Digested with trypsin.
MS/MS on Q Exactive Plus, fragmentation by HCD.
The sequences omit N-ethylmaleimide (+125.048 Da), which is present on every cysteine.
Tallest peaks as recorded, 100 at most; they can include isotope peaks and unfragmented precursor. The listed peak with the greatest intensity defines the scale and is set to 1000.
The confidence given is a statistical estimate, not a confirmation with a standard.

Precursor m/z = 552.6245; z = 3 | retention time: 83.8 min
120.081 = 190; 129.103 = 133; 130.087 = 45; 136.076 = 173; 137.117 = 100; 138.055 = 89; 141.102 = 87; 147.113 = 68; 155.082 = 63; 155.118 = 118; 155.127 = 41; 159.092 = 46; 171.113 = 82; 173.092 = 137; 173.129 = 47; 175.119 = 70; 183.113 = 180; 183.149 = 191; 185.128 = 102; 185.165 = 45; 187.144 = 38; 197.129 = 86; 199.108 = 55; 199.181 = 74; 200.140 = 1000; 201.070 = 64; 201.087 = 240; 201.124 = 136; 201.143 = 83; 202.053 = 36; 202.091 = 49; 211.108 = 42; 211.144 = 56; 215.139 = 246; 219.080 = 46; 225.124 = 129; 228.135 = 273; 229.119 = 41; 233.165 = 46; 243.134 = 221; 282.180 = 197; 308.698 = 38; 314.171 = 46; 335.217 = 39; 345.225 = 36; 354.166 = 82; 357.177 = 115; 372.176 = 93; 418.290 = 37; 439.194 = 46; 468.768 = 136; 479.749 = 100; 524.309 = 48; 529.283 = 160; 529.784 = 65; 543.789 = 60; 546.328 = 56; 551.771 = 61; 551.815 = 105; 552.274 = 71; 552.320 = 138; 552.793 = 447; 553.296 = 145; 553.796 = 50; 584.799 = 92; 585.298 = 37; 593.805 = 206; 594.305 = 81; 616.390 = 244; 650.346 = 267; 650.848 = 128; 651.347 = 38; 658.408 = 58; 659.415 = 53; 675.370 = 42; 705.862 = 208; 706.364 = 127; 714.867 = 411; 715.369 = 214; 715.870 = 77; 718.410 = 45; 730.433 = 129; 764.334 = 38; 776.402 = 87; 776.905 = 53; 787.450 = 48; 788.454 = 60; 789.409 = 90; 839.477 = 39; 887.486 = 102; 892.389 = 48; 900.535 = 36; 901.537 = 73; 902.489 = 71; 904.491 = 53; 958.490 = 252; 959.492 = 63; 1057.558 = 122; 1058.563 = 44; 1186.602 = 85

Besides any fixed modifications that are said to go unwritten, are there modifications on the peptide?
Affirmative: a heavy SILAC label on K11 and a heavy SILAC label on R13.

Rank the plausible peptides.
{"NIELEVCNPTK(+8.01)PR(+10.01)": "99%"}

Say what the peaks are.
- 200.140: a2
- 714.867: y11++
- 228.135: b2
- 650.346: y10++
- 958.490: y7
- 215.139: internal IE-CO
- 616.390: y5
- 243.134: internal IE
- 715.369: y11++ 13C
- 705.862: y11-H2O++
- 593.805: y9++
- 282.180: y2
- 529.283: y8++
- 201.124: internal EV-CO
- 730.433: y6
- 225.124: internal IE-H2O
- 650.848: y10++ 13C
- 706.364: y11-H2O++ 13C
- 1057.558: y8
- 357.177: b3
- 185.128: y1
- 479.749: y7++
- 372.176: internal ELE
- 584.799: y9-H2O++
- 1186.602: y9
- 354.166: internal ELE-H2O
- 171.113: internal PT-CO
- 594.305: y9++ 13C
- 715.870: y11++ 13C2
- 529.784: y8++ 13C
- 959.492: y7 13C
- 199.108: internal PT
- 1058.563: y8 13C
- 211.108: b2-NH3
- 229.119: internal EV
- 335.217: internal PTK(+8.01)
- 308.698: y5++
- 651.347: y10++ 13C2
- 418.290: y3
- 585.298: y9-H2O++ 13C

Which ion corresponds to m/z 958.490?
The ion at m/z 958.490 is y7, corresponding to the last 7 residues (CNPTKPR), charge 1+.